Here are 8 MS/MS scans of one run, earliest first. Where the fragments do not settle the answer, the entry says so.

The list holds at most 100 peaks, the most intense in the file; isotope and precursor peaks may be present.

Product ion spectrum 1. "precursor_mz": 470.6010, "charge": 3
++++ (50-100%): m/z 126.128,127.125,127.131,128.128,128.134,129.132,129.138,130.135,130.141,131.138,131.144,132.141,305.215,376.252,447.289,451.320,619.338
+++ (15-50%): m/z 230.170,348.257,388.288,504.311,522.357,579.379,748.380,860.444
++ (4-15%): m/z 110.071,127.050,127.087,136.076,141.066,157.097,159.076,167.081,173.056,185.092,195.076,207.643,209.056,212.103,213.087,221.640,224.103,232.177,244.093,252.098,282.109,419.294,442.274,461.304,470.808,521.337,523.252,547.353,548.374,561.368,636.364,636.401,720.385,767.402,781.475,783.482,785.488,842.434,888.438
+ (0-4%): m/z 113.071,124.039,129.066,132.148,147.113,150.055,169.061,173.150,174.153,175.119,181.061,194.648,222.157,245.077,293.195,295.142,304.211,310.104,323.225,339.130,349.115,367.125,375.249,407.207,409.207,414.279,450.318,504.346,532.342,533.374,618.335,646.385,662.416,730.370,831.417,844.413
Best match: [+304.2071]-AAGDET[-18.0106]GAK[+304.2071] [high]
Identified fragments: y1 (451.320); y2 (522.357); y3 (579.379); y4 (662.416); b1 (376.252); b2 (447.289); b3 (504.311); b4 (619.338); b5 (748.380); b6 (831.417); b7 (888.438); y2-H2O (504.346); y3-H2O (561.368); b5-H2O (730.370); a1 (348.257); a2 (419.294); a5 (720.385); a7 (860.444); int. T[-18.0106]G-CO (113.071); int. AG (129.066); int. T[-18.0106]G (141.066); int. GD (173.056); int. ET[-18.0106]-CO (185.092); int. ET[-18.0106]-H2O (195.076); int. T[-18.0106]GA (212.103); int. ET[-18.0106] (213.087); int. AGD (244.093); int. DE (245.077); intact tag (305.215); reporter ion (126.128); reporter ion (127.125); reporter ion (127.131); reporter ion (128.128); reporter ion (128.134); reporter ion (129.132); reporter ion (129.138); reporter ion (130.135); reporter ion (130.141); reporter ion (131.138); reporter ion (131.144); reporter ion (132.141); reporter ion (132.148)

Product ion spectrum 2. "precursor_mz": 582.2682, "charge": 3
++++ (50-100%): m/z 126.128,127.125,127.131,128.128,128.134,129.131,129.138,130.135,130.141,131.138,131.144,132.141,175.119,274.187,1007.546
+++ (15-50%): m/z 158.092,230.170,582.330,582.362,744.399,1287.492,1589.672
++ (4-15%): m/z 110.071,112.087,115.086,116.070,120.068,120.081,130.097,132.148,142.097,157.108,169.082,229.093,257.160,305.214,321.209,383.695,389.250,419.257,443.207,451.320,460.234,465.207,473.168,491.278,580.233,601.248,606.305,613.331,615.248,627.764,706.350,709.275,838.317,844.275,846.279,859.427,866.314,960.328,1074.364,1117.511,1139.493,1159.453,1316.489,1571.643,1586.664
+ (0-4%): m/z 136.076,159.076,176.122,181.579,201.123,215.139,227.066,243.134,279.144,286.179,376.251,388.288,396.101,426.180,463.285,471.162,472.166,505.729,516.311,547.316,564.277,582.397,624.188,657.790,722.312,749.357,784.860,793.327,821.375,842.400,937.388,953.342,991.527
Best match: [+304.2071]-GEDEEDNNLEVR, carrying a sodium ion in place of a proton (+21.982 Da) at an undetermined site [high]
Identified fragments: y1 (175.119); y2 (274.187); y4 (516.311); y6 (744.399); y8²⁺ (505.729); y9 (1139.493); y10²⁺ (627.764); b2 (491.278); b3 (606.305); y1-H2O (157.108); y1-NH3 (158.092); y2-NH3 (257.160); y5-NH3 (613.331); a2 (463.285); int. EED[+21.9819] (396.101); imm R-NH3 (112.087); intact tag (305.214); reporter ion (126.128); reporter ion (127.125); reporter ion (127.131); reporter ion (128.128); reporter ion (128.134); reporter ion (129.131); reporter ion (129.138); reporter ion (130.135); reporter ion (130.141); reporter ion (131.138); reporter ion (131.144); reporter ion (132.141); reporter ion (132.148); y1 13C (176.122)

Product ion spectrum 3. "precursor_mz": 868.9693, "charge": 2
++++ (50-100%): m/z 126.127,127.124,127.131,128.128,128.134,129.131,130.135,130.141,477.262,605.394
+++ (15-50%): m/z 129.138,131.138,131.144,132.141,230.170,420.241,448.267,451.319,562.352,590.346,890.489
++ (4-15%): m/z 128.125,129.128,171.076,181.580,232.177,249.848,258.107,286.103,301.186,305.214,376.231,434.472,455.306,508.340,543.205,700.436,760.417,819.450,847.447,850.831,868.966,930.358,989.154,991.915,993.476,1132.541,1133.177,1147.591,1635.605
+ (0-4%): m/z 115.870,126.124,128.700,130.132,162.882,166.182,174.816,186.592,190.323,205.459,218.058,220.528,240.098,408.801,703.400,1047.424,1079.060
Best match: [+304.2071]-DGIP[+15.9949]GSP[+15.9949]GDPGK[+304.2071] [moderate]
Identified fragments: y1 (451.319); y2 (508.340); y3 (605.394); y6 (890.489); y9 (1147.591); b1 (420.241); b2 (477.262); b3 (590.346); b4 (703.400); b5 (760.417); b6 (847.447); b9 (1132.541); a3 (562.352); a6 (819.450); precursor²⁺ (868.966); int. P[+15.9949]G (171.076); int. P[+15.9949]GS-H2O (240.098); int. P[+15.9949]GS (258.107); int. P[+15.9949]GD (286.103); int. P[+15.9949]GSP[+15.9949]GD (543.205); intact tag (305.214); reporter ion (126.124); reporter ion (126.127); reporter ion (127.124); reporter ion (127.131); reporter ion (128.125); reporter ion (128.128); reporter ion (128.134); reporter ion (129.128); reporter ion (129.131); reporter ion (129.138); reporter ion (130.132); reporter ion (130.135); reporter ion (130.141); reporter ion (131.138); reporter ion (131.144); reporter ion (132.141)

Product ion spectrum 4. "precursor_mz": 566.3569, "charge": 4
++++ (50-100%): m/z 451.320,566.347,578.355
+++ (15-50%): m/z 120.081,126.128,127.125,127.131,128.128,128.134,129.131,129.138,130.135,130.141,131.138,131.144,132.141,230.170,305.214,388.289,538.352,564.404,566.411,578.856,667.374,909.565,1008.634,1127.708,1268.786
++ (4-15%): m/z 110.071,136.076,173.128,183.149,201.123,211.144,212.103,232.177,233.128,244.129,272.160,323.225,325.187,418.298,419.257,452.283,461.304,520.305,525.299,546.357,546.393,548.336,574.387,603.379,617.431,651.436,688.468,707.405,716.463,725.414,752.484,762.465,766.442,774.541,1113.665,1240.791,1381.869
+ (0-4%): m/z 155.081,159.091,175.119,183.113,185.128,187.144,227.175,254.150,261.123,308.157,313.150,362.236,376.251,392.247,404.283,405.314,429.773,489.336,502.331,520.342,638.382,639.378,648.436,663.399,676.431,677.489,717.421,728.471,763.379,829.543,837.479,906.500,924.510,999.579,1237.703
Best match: [+304.2071]-GK[+304.2071]DVFIIQTISK[+304.2071] picked at isotope +1 [very high]
Identified fragments: y1 (451.320); y2 (538.352); y3 (651.436); y4 (752.484); b1 (362.236); b3 (909.565); b4 (1008.634); b5²⁺ (578.355); b6 (1268.786); b7 (1381.869); y2-H2O (520.342); a6 (1240.791); imm F (120.081); intact tag (305.214); reporter ion (126.128); reporter ion (127.125); reporter ion (127.131); reporter ion (128.128); reporter ion (128.134); reporter ion (129.131); reporter ion (129.138); reporter ion (130.135); reporter ion (130.141); reporter ion (131.138); reporter ion (131.144); reporter ion (132.141); b5²⁺ 13C (578.856)

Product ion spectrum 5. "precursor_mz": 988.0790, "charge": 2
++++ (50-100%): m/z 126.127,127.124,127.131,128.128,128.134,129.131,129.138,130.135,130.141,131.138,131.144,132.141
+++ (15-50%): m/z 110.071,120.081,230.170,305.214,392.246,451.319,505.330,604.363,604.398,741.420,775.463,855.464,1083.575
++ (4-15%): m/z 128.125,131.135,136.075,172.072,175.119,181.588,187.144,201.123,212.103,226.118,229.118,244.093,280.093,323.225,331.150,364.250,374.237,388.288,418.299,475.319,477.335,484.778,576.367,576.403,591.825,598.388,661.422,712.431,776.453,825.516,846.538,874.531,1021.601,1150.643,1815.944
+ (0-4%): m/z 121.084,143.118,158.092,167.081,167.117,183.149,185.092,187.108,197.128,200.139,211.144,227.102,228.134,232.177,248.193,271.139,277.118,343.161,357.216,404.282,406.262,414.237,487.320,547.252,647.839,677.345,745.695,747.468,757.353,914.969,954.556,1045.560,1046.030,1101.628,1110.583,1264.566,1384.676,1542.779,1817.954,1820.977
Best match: [+304.2071]-SLVGNVFELNFK[+304.2071] [very high]
Identified fragments: y1 (451.319); y2 (598.388); y3 (712.431); y4 (825.516); y5 (954.556); y6 (1101.628); b1 (392.246); b2 (505.330); b3 (604.398); b4 (661.422); b5 (775.463); b6 (874.531); b7 (1021.601); b8 (1150.643); b2-H2O (487.320); a1 (364.250); a2 (477.335); a3 (576.403); a5 (747.468); a6 (846.538); int. VGN (271.139); imm F (120.081); intact tag (305.214); reporter ion (126.127); reporter ion (127.124); reporter ion (127.131); reporter ion (128.125); reporter ion (128.128); reporter ion (128.134); reporter ion (129.131); reporter ion (129.138); reporter ion (130.135); reporter ion (130.141); reporter ion (131.135); reporter ion (131.138); reporter ion (131.144); reporter ion (132.141); imm F 13C (121.084)

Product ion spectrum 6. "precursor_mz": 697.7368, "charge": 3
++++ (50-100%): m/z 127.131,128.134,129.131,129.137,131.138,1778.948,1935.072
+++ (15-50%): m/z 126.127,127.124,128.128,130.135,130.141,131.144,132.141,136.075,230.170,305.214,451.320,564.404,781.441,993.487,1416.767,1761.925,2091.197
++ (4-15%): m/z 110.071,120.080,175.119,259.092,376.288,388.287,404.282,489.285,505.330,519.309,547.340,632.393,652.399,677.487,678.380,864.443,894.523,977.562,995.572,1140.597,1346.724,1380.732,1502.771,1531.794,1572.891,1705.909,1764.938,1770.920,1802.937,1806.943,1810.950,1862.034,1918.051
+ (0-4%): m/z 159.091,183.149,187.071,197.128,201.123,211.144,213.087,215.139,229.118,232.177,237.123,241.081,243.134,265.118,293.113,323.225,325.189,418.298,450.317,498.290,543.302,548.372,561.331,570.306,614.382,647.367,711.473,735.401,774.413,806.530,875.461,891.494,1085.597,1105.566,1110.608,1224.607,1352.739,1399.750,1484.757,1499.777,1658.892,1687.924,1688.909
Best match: [+304.2071]-VDLLNQEIEFLK[+304.2071] + a sodium ion in place of a proton (+21.982 Da) (site open) [high]
Identified fragments: y1 (451.320); y2 (564.404); y3 (711.473); y8 (1346.724); y10 (1572.891); y11 (1687.924); b1 (404.282); b2 (519.309); b3 (632.393); b9 (1380.732); b3-H2O (614.382); a1 (376.288); a9 (1352.739); precursor (2091.197); imm F (120.080); intact tag (305.214); reporter ion (126.127); reporter ion (127.124); reporter ion (127.131); reporter ion (128.128); reporter ion (128.134); reporter ion (129.131); reporter ion (129.137); reporter ion (130.135); reporter ion (130.141); reporter ion (131.138); reporter ion (131.144); reporter ion (132.141)

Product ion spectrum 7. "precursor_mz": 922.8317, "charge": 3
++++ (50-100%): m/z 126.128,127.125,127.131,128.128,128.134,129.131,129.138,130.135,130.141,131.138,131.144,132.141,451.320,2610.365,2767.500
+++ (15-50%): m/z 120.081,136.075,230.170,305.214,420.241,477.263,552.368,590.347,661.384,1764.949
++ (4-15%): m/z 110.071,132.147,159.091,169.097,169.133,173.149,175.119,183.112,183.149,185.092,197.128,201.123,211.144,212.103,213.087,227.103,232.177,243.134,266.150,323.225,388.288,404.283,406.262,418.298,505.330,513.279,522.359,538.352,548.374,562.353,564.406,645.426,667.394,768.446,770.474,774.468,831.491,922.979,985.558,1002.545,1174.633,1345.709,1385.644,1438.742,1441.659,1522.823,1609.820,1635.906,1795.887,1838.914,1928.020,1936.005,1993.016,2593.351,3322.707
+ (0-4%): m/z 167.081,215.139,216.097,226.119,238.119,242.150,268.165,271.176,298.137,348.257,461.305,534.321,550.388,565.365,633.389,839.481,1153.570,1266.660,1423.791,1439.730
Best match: [+304.2071]-DGLALGPGPFVTALEYATDTK[+304.2071] + a sodium ion in place of a proton (+21.982 Da) (site open) [high]
Identified fragments: y1 (451.320); y2 (552.368); y3 (667.394); y4 (768.446); y5 (839.481); y6 (1002.545); y7 (1153.570); y8 (1266.660); y10 (1438.742); y15 (1936.005); y16 (1993.016); b1 (420.241); b2 (477.263); b3 (590.347); b4 (661.384); b5 (774.468); b6 (831.491); b8 (985.558); b15 (1764.949); b16 (1928.020); a3 (562.353); a4 (633.389); int. GPG (212.103); int. GLA (242.150); int. LGP (268.165); imm F (120.081); imm Y (136.075); intact tag (305.214); reporter ion (126.128); reporter ion (127.125); reporter ion (127.131); reporter ion (128.128); reporter ion (128.134); reporter ion (129.131); reporter ion (129.138); reporter ion (130.135); reporter ion (130.141); reporter ion (131.138); reporter ion (131.144); reporter ion (132.141); reporter ion (132.147)

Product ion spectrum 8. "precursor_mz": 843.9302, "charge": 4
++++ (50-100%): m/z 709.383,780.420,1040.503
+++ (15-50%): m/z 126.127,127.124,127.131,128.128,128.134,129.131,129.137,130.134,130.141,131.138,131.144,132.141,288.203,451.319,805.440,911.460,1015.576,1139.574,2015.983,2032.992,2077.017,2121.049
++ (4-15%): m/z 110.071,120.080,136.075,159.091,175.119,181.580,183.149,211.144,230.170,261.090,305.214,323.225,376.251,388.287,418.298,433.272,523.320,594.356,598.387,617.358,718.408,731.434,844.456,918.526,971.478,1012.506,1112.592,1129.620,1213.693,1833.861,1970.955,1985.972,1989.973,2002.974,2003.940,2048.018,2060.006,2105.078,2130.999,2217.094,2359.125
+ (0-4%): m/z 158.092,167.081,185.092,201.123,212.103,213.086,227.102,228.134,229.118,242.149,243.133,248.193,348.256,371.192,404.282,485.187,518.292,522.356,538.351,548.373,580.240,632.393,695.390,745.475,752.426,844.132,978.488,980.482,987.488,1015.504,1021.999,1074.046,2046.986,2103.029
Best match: [+304.2071]-AFADAMEVIPSTLAENAGLNPISTVTELR and a calcium ion in place of two protons (+37.947 Da), position not fixed by the fragments [high]
Identified fragments: y1 (175.119); y2 (288.203); y4 (518.292); y5 (617.358); y6 (718.408); y7 (805.440); y8 (918.526); y9 (1015.576); y10 (1129.620); y19²⁺ (1012.506); y20 (2121.049); b1 (376.251); b2 (523.320); b3 (594.356); b4 (709.383); b5 (780.420); b6 (911.460); b7 (1040.503); b8 (1139.574); b18 (2130.999); y1-NH3 (158.092); y10-NH3 (1112.592); y20-H2O (2103.029); y21-NH3 (2217.094); a1 (348.256); a5 (752.426); int. PS-H2O (167.081); int. IP-CO (183.149); int. PS (185.092); int. IS (201.123); int. IP (211.144); int. NP (212.103); int. LN (228.134); int. EV (229.118); int. AGL (242.149); int. EL (243.133); int. ME (261.090); imm F (120.080); intact tag (305.214); reporter ion (126.127); reporter ion (127.124); reporter ion (127.131); reporter ion (128.128); reporter ion (128.134); reporter ion (129.131); reporter ion (129.137); reporter ion (130.134); reporter ion (130.141); reporter ion (131.138); reporter ion (131.144); reporter ion (132.141)

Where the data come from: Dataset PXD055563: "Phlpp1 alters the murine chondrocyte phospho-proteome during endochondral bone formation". Taxonomy: Mus musculus. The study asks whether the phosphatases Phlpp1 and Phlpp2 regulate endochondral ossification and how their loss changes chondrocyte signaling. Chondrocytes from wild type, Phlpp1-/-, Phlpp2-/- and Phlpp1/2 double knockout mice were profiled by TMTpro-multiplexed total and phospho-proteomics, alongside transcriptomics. Sample conditions: material: chondrocytes; extract: total protein (unenriched); fraction: 08. Digestion was done with trypsin. Instrument for these spectra: Orbitrap Fusion Lumos.